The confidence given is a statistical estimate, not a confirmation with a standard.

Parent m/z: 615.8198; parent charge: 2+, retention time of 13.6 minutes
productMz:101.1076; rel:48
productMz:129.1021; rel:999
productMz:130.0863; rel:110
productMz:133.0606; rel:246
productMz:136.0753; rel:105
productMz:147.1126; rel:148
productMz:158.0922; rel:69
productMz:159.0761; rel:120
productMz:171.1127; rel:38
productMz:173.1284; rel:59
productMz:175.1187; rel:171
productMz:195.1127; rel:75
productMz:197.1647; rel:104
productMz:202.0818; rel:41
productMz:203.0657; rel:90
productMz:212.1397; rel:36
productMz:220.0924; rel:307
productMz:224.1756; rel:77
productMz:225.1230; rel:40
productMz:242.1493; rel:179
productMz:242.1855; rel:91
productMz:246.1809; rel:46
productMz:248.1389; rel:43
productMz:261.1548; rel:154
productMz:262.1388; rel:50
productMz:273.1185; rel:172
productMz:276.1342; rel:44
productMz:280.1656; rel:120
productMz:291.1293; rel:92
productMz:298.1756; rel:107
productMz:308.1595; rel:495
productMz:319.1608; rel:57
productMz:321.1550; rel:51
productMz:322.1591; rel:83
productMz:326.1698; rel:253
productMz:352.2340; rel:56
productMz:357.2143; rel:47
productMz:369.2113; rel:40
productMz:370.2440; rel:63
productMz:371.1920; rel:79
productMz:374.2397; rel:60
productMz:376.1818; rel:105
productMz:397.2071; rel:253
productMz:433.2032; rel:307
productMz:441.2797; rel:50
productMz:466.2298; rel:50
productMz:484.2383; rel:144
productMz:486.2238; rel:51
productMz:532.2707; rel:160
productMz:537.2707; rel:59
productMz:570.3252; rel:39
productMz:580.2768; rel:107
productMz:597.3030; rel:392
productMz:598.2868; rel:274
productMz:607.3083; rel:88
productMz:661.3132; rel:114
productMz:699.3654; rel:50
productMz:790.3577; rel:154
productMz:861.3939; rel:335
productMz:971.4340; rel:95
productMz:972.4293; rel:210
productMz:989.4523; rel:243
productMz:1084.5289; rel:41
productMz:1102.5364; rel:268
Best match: KLQAEEVGGGDK - very high, 99%
Modifications: none
Chemical formula: C51H87N15O20
Theoretical neutral mass: 1229.6252 Da
Precursor mass error: -0.1 ppm
Matched intensity: 46%
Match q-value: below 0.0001
Order not shown by the fragments: none
Peak identities:
productMz:101.1076; rel:48; id:a1
productMz:129.1021; rel:999; id:y1-H2O
productMz:130.0863; rel:110; id:y1-NH3
productMz:133.0606; rel:246; id:none
productMz:136.0753; rel:105; id:none
productMz:147.1126; rel:148; id:y1
productMz:158.0922; rel:69; id:none
productMz:159.0761; rel:120; id:none
productMz:171.1127; rel:38; id:none
productMz:173.1284; rel:59; id:none
productMz:175.1187; rel:171; id:none
productMz:195.1127; rel:75; id:none
productMz:197.1647; rel:104; id:none
productMz:202.0818; rel:41; id:none
productMz:203.0657; rel:90; id:none
productMz:212.1397; rel:36; id:none
productMz:220.0924; rel:307; id:none
productMz:224.1756; rel:77; id:b2-H2O
productMz:225.1230; rel:40; id:none
productMz:242.1493; rel:179; id:none
productMz:242.1855; rel:91; id:b2
productMz:246.1809; rel:46; id:none
productMz:248.1389; rel:43; id:none
productMz:261.1548; rel:154; id:none
productMz:262.1388; rel:50; id:y2
productMz:273.1185; rel:172; id:none
productMz:276.1342; rel:44; id:none
productMz:280.1656; rel:120; id:none
productMz:291.1293; rel:92; id:none
productMz:298.1756; rel:107; id:none
productMz:308.1595; rel:495; id:none
productMz:319.1608; rel:57; id:y3
productMz:321.1550; rel:51; id:none
productMz:322.1591; rel:83; id:y7-H2O(2+)
productMz:326.1698; rel:253; id:none
productMz:352.2340; rel:56; id:b3-H2O
productMz:357.2143; rel:47; id:none
productMz:369.2113; rel:40; id:none
productMz:370.2440; rel:63; id:b3
productMz:371.1920; rel:79; id:none
productMz:374.2397; rel:60; id:none
productMz:376.1818; rel:105; id:y4
productMz:397.2071; rel:253; id:none
productMz:433.2032; rel:307; id:y5
productMz:441.2797; rel:50; id:b4
productMz:466.2298; rel:50; id:none
productMz:484.2383; rel:144; id:none
productMz:486.2238; rel:51; id:y10-H2O(2+)
productMz:532.2707; rel:160; id:y6
productMz:537.2707; rel:59; id:none
productMz:570.3252; rel:39; id:b5
productMz:580.2768; rel:107; id:none
productMz:597.3030; rel:392; id:none
productMz:598.2868; rel:274; id:none
productMz:607.3083; rel:88; id:parent-NH3(2+)
productMz:661.3132; rel:114; id:y7
productMz:699.3654; rel:50; id:b6
productMz:790.3577; rel:154; id:y8
productMz:861.3939; rel:335; id:y9
productMz:971.4340; rel:95; id:y10-H2O
productMz:972.4293; rel:210; id:y10-NH3
productMz:989.4523; rel:243; id:y10
productMz:1084.5289; rel:41; id:b11
productMz:1102.5364; rel:268; id:y11

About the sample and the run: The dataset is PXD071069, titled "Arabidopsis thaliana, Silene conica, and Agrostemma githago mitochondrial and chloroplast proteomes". Experimental condition: organism: Arabidopsis thaliana; strain: Col-0; material: purified chloroplasts from rosette leaves; time: about 9 weeks after sowing; medium: potting mix, short day (10 h light); extract: PreOmics iST lysis, S-trap tryptic digest. Digestion was done with trypsin. Data were collected with HCD fragmentation on Q Exactive HF.